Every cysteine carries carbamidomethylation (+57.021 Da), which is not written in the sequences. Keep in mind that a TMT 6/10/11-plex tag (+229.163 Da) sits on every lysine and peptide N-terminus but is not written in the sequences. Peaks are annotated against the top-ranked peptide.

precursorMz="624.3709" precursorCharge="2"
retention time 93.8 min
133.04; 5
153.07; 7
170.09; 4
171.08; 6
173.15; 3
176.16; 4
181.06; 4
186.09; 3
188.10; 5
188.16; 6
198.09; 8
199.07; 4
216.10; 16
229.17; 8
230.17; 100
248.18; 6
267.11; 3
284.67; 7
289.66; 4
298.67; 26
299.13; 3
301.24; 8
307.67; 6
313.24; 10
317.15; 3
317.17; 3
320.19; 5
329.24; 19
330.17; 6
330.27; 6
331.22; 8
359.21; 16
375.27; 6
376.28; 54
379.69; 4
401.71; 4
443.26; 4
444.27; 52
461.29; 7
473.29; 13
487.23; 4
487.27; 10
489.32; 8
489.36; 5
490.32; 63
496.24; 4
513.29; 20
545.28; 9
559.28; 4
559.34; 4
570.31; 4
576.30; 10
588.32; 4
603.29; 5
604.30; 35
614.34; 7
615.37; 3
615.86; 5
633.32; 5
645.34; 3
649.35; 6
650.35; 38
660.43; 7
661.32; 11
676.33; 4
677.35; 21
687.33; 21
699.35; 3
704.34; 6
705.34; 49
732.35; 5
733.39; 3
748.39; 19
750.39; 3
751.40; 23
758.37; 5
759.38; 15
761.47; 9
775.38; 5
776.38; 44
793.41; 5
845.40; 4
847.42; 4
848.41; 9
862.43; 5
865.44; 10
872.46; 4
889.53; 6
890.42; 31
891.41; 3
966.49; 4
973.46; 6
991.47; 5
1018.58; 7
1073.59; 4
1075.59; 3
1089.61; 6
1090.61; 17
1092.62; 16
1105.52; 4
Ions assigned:
mz,ion
376.28,y_1 +K
489.36,y_2 +L
660.43,y_4 +GN
761.47,y_5 +T
889.53,y_6 +Q
359.21,b_1 +E
487.27,b_2 +Q
588.32,b_3 +T
645.34,b_4 +G
759.38,b_5 +N
872.46,b_6 +L
570.31,b_3-H2O
331.22,a_1
615.37,precursor-H2O++
615.86,precursor-NH3++
230.17,whole tag
Peptide matches:
1) EQTGNLK - 0.90
Mods: only the fixed ones | Calculated monoisotopic mass: 1246.7287 Da | Precursor mass error: -1.2 ppm | Bonds covered: 6 of 6 | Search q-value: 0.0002 | Protein's organism: Homo sapiens | Neutral mass: 1246.727 Da | Stretches of unproven order: none

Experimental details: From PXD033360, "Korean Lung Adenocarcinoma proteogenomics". The sample originates from Homo sapiens. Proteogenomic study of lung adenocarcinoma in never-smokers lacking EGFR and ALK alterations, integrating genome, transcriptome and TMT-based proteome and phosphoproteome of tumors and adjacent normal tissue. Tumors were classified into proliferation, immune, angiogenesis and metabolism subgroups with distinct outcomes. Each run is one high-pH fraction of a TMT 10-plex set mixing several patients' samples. Experimental condition: material: lung tissue; clinical group: never-smoker lung adenocarcinoma without EGFR or ALK alteration; extract: tryptic peptides, high-pH reversed-phase fraction, global proteome; fraction: 10. The proteins underwent trypsin digestion. Mass spectrometer: Q Exactive. Fragmentation method: HCD.